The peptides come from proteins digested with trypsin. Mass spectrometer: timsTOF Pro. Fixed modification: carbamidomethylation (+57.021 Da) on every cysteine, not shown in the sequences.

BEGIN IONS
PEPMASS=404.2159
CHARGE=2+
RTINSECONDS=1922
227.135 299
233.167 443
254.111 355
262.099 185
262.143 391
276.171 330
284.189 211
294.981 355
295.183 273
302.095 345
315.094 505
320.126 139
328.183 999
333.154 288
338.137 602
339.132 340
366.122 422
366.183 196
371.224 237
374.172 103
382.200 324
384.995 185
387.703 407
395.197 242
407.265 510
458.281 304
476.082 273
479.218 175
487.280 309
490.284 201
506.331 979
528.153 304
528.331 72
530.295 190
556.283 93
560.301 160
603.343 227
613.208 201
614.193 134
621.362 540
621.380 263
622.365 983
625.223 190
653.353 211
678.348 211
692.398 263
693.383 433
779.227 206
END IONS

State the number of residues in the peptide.
7 residues in total.

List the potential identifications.
DADVLFK [99%]

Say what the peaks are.
y2-H2O: 276.171
b3: 302.095
y3: 407.265
y4: 506.331
y5-H2O: 603.343
y5: 621.362
y6: 692.398

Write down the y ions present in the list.
y3, y4, y5 and y6.

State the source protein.
NAD(P) transhydrogenase subunit alpha part 1 (CCNA_03414, A0A0H3CC88), residues 70 to 76.